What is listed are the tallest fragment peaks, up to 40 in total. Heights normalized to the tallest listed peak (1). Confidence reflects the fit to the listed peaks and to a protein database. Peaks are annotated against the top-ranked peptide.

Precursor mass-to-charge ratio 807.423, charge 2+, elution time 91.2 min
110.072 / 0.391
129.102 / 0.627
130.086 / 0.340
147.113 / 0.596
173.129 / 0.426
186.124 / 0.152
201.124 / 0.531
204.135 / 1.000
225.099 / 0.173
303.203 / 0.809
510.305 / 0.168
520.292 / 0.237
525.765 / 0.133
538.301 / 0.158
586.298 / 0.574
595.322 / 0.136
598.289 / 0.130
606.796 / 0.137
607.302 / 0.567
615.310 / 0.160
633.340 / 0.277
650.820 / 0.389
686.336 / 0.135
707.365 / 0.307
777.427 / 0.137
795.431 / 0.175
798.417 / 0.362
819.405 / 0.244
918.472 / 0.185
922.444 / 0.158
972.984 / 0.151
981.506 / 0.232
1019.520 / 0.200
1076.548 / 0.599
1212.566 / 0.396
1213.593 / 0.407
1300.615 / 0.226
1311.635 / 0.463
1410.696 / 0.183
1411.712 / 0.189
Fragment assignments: immonium H 110.072, y1-H2O 129.102, y1-NH3 130.086, y1 147.113, a2 173.129, y2-H2O 186.124, b2 201.124, y2 204.135, int(SH) 225.099, y3 303.203, a5 510.305, b5-H2O 520.292, b5 538.301, b6 595.322, b12++ 606.796, y12++ 607.302, y6 633.340, y13++ 650.820, y14++ 707.365, b8-H2O 777.427, b8 795.431, precursor-H2O++ 798.417, y8 819.405, y9 918.472, b10 981.506, y10 1019.520, y11 1076.548, b12 1212.566, y12 1213.593, y13 1300.615, b13 1311.635, b14 1410.696
Sequence: SILSHGTVADC[Carbamidomethyl]AVVGK
Assignment confidence: secure
Other contenders: none
PTMs: carbamidomethylation on C11; Share of listed intensity explained: 87%; Bonds covered: 12 of 15; Order not fixed by the main ion series: S1-I2, A9-D10, C11-A12

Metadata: Source species: Homo sapiens. Recorded for this sample: method: Q Exactive, LC-MS/MS. The fragmentation method was HCD.